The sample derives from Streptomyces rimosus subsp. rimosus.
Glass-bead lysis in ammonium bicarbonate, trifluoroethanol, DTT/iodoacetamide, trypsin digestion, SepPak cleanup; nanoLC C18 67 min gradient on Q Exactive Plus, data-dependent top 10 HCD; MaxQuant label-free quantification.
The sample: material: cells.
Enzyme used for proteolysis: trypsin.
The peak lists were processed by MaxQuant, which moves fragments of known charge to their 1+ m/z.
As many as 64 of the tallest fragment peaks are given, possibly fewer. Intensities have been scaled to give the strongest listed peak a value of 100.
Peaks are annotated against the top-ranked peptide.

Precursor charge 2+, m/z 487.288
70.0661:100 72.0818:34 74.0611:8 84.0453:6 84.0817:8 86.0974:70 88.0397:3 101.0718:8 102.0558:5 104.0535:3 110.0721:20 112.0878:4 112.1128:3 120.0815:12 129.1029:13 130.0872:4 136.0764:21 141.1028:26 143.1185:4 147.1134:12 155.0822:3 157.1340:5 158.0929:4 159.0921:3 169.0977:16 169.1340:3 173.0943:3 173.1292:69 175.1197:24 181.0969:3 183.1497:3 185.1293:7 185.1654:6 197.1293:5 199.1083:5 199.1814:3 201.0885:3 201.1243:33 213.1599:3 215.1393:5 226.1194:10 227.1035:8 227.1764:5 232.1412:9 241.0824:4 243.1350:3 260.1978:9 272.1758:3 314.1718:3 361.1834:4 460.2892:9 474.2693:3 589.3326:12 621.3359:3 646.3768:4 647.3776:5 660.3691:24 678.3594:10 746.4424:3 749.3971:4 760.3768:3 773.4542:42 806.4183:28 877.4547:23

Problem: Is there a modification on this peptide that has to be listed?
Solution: Modifications to report: none.

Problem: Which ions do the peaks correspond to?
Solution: y1 175.1197, y4 460.2892, y5 589.3326, y6 660.3691, y7 773.4542, b2 201.1243, y1-NH3 158.0929, a1 74.0611, a2 173.1292, internal-TA-H2O 155.0822, internal-LA-CO 157.1340, internal-TA 173.0943, internal-LA 185.1293, internal-VL-CO 185.1654, internal-LT-H2O 197.1293, internal-AE 201.0885, internal-VL 213.1599, internal-LT 215.1393, internal-EL 243.1350, internal-LAE 314.1718, immonium V 72.0818, immonium E-H2O 84.0453, immonium L/I 86.0974, immonium E 102.0558, immonium R-NH3 112.0878

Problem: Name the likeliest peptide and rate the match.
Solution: {"TVLAELTAR": "99%"}

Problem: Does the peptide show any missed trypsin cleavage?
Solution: Zero.

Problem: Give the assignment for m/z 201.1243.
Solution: m/z 201.1243 is identified as b2, representing the first 2 residues (TV), charge 1+.

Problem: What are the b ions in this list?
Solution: b2.

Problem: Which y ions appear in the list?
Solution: y1, y4, y5, y6 and y7.